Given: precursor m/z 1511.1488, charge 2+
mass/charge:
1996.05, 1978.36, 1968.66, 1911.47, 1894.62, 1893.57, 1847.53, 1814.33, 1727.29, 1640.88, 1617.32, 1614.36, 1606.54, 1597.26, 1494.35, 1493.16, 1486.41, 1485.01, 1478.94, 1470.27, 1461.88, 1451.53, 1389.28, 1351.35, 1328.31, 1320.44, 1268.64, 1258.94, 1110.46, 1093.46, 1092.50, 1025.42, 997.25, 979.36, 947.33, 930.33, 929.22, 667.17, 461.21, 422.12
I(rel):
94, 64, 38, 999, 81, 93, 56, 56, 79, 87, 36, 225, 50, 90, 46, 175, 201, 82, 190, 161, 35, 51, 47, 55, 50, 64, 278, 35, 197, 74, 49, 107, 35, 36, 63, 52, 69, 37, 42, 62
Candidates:
1) QWEIC(cam)DDYPSLQAM(ox)GWFNNEVGSMK, probability 90%
Modifications: carbamidomethylation on C5 and oxidation on M14 | Molecular formula: C132H189N33O43S3 | Error: +1.7 ppm | Share of listed intensity explained: 59% | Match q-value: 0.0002
Fragment ions: 422.12 (y4), 929.22 (b7-18), 1025.42 (y9), 1092.50 (b8-18), 1093.46 (b8-17), 1110.46 (b8), 1268.64 (y11), 1389.28 (b11-18), 1486.41 (y13), 1606.54 (b13), 1614.36 (y14), 1893.57 (y17-18), 1894.62 (y17-18 isotope), 1911.47 (y17), 1968.66 (a16)

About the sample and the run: The sample analysed here came from Rattus norvegicus. Experimental condition: strain: Brown Norway; material: retina. Proteins were digested with trypsin. MS used: LTQ Orbitrap Velos. Fragments were measured at unit resolution, so match them within 0.5 m/z.